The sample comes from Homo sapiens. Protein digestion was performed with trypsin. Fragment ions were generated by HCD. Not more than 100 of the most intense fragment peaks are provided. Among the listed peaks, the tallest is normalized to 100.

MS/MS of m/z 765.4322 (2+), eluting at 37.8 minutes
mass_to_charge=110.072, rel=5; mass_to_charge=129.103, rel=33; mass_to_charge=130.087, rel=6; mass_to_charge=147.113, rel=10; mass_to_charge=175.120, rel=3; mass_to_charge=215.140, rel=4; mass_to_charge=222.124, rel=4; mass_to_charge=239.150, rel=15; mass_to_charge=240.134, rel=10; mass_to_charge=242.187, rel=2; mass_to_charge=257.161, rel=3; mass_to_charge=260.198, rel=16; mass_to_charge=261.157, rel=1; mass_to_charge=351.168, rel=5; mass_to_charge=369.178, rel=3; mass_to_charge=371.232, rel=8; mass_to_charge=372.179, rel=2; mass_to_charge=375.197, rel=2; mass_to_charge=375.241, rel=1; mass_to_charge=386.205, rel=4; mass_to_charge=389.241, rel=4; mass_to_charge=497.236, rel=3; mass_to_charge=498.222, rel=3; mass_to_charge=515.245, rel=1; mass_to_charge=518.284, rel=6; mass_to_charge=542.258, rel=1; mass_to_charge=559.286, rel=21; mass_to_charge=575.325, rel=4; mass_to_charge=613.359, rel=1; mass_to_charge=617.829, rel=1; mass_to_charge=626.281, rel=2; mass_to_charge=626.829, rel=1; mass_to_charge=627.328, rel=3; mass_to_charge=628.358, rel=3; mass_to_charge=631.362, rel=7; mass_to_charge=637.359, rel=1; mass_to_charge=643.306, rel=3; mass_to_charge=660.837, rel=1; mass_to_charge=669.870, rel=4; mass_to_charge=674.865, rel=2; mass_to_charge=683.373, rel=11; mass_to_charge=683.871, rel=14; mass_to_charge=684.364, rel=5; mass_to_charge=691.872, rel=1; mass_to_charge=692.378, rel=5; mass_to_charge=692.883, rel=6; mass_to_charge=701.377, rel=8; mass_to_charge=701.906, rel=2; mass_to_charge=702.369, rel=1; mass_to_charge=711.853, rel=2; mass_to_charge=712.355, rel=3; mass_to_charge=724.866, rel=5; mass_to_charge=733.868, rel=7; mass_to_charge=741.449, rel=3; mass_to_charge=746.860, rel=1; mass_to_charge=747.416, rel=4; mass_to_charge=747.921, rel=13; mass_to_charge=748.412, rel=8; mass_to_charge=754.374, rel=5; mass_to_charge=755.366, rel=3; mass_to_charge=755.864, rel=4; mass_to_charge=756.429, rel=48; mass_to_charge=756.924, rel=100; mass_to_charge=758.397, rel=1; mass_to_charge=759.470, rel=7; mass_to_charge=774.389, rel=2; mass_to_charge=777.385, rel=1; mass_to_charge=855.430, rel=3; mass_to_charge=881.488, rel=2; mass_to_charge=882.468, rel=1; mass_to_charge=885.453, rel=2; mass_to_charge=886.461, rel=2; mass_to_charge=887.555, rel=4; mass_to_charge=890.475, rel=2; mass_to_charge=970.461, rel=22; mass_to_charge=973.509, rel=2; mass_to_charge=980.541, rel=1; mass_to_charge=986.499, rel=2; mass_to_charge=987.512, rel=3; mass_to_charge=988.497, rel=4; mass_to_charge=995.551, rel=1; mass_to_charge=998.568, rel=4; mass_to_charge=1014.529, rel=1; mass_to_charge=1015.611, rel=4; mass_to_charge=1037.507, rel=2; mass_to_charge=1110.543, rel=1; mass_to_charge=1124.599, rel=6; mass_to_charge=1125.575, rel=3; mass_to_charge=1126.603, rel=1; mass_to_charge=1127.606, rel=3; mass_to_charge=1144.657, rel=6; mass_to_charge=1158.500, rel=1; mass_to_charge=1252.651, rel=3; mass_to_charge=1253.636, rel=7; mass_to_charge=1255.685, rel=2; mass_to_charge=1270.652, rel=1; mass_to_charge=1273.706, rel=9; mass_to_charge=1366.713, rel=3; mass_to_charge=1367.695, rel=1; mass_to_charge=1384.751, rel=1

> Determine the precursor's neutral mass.
Subtract 1.00728 from the m/z and multiply the result by 2: 1528.850 Da.

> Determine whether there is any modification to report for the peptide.
Modifications to report: none.

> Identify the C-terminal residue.
Lysine, K.

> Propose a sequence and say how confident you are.
QKEEQKKLEELK
Estimated confidence: firm, 99%

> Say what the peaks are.
129.10 is y1-H2O+, 130.09 is y1-NH3+, 147.11 is y1+, 239.15 is b2-H2O+, 240.13 is b2-NH3+, 242.19 is y2-H2O+, 257.16 is b2+, 260.20 is y2+, 369.18 is b3-NH3+, 371.23 is y3-H2O+, 372.18 is internal-LEE, 386.21 is b3+, 389.24 is y3+, 497.24 is b4-H2O+, 498.22 is b4-NH3+, 515.25 is b4+, 518.28 is y4+, 613.36 is y5-H2O+, 626.28 is b5-NH3+, 626.83 is b10-H2O++, 627.33 is b10-NH3++, 628.36 is y10-H2O++, 631.36 is y5+, 637.36 is y10++, 643.31 is b5+, 683.37 is b11-H2O++, 683.87 is b11-NH3++, 692.38 is b11++, 692.88 is y11-NH3++, 741.45 is y6-H2O+, 754.37 is b6-NH3+, 756.43 is precursor-H2O++, 756.92 is precursor-NH3++, 759.47 is y6+, 881.49 is b7-H2O+, 882.47 is b7-NH3+, 887.56 is y7+, 995.55 is b8-NH3+, 1015.61 is y8+, 1124.60 is b9-NH3+, 1144.66 is y9+, 1252.65 is b10-H2O+, 1253.64 is b10-NH3+, 1255.69 is y10-H2O+, 1270.65 is b10+, 1273.71 is y10+, 1366.71 is b11-NH3+, 1384.75 is y11-NH3+

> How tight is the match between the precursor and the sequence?
Theoretical m/z = 765.4303, thus error = +2.5 ppm.

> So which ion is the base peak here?
m/z 756.924 corresponds to precursor-NH3++, i.e. the whole peptide after loss of ammonia.

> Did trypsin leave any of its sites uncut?
3 in total, after K2, K6 and K7.

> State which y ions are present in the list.
y1, y2, y3, y4, y5, y6, y7, y8, y9 and y10.